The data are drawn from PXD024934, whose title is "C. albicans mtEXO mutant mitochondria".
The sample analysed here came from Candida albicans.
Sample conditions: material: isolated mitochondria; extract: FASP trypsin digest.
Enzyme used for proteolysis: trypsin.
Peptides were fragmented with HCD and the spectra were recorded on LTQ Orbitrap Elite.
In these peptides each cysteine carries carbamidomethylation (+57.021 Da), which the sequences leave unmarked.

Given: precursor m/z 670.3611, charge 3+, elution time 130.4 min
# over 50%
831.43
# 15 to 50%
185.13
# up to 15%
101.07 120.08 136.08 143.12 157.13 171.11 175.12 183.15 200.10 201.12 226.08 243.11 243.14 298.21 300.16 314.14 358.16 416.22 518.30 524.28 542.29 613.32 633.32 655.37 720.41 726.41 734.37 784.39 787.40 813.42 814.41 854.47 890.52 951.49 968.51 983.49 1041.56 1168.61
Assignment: ALLEDLAQNPIPTDLTER
Confidence: firm, 99%
Modifications: none
Precursor mass error: +6.9 ppm
Matched intensity: 78%
Bonds covered: 12 of 17
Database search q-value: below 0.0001
Source protein: Mitochondrial import receptor subunit TOM20 (TOM20, Q5AIA0)
Organism: Candida albicans
Observed mass: 2008.061 Da
Residues whose order the peaks leave open: A1-L2, E4-D5, P10-I11, L15-E17
Fragment annotation: 101.07 immonium Q, 157.13 a2, 175.12 y1, 185.13 b2, 200.10 internal-AQ, 243.11 internal-QN, 243.14 internal-LE, 298.21 b3, 300.16 internal-DLA, 358.16 internal-LED, 416.22 y7^2, 518.30 y4, 524.28 b5-H2O, 542.29 b5, 633.32 y5, 655.37 b6, 726.41 b7, 734.37 y6, 813.42 y7-H2O, 814.41 y7-NH3, 831.43 y7, 854.47 b8, 951.49 b9-NH3, 968.51 b9, 1041.56 y9